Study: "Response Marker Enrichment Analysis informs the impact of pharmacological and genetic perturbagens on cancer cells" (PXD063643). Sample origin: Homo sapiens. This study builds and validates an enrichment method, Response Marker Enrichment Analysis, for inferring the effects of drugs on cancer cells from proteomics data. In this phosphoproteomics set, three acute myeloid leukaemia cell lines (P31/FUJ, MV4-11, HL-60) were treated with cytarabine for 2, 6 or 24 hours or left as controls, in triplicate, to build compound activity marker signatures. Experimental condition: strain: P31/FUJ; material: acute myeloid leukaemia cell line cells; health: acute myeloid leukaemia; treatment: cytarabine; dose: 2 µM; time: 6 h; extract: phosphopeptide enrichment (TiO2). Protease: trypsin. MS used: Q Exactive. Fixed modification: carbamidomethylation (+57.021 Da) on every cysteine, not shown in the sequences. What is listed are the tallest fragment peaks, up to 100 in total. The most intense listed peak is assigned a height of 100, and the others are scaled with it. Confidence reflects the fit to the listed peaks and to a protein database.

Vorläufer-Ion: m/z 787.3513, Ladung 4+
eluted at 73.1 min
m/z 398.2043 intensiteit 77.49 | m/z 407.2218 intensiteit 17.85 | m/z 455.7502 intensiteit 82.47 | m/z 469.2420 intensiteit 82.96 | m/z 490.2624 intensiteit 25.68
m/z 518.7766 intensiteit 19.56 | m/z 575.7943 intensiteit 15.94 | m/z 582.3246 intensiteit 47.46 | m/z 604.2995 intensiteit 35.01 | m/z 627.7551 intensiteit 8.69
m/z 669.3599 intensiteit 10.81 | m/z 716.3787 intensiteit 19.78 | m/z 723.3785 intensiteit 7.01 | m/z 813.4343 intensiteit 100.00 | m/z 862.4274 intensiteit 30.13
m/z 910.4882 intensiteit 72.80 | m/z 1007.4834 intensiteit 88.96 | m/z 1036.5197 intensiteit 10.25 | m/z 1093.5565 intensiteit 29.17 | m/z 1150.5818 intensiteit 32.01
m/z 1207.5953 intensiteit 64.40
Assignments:
398.2043 → b5
407.2218 → y8++
455.7502 → y9++
469.2420 → b6
490.2624 → y10-H3PO4++
518.7766 → y11-H3PO4++
575.7943 → y13-H3PO4++
582.3246 → b7
604.2995 → y14-H3PO4++
669.3599 → b8
716.3787 → y7
813.4343 → y8
910.4882 → y9
1007.4834 → y26-H3PO4++
1036.5197 → y11-H3PO4
1093.5565 → y12-H3PO4
1150.5818 → y13-H3PO4
1207.5953 → y14-H3PO4
Candidate: [+42.0106]-AAAAAALSGAGT[+79.9663]PPAGGGAGGGGAGGGGS[+79.9663]PPGGWAVAR
Posterior probability: 0.90
Mods: acetylation on the N-terminus, phosphorylation on T12 and phosphorylation on S29; Formula: C126H198N42O49P2; Error: -0.2 ppm; Cleavages seen: 7 of 37; From protein: Forkhead box protein K2 (FOXK2, Q01167); Location: 2-39; Protein's organism: Homo sapiens; Order taken from the database: A1-A5, G9-S29, G32-R38